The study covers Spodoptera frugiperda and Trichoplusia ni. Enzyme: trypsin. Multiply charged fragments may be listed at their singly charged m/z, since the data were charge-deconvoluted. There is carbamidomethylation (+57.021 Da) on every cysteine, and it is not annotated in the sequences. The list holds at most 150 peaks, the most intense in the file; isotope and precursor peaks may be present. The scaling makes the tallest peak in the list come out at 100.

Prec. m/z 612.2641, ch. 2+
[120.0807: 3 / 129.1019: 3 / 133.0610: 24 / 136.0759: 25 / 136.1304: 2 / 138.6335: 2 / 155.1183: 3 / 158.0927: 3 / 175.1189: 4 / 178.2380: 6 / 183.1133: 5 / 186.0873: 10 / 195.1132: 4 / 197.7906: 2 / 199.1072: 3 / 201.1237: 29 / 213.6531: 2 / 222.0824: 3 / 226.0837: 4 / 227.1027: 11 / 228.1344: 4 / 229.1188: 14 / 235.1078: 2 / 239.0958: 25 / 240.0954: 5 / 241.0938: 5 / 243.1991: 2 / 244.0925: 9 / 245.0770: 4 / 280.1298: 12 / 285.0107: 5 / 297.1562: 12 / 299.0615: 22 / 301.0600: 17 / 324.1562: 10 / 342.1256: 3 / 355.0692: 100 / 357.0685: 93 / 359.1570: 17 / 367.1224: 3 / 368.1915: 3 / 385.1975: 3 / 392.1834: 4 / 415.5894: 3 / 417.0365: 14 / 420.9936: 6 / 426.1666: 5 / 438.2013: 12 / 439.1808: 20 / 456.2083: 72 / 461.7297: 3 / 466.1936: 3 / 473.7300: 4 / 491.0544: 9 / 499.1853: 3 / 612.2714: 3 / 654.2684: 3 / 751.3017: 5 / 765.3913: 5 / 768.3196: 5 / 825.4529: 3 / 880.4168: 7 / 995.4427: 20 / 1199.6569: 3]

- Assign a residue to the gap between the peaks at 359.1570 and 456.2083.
  A gap of 97.0513 fits proline (P), residue mass 97.0528.

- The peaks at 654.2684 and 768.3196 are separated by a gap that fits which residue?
  A difference of 114.0512 is observed; it matches asparagine (N), residue mass 114.0429.

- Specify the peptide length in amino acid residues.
  The peptide has 10 residues.

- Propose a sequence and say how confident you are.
  1) IDYFDNPPEN (0.99)

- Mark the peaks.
  456.2083 (y4), 201.1237 (a2), 136.0759 (imm Y), 133.0610 (y1), 439.1808 (y4-NH3), 359.1570 (y3), 229.1188 (b2), 438.2013 (y4-H2O), 324.1562 (internal PPE), 244.0925 (y2-H2O), 426.1666 (internal DYF), 751.3017 (b6-NH3), 768.3196 (b6), 245.0770 (y2-NH3), 392.1834 (b3), 654.2684 (b5), 120.0807 (imm F), 342.1256 (y3-NH3)

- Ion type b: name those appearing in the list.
  b2, b3, b5 and b6.

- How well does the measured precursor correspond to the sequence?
  Theoretical m/z = 612.2644, thus error = -0.5 ppm.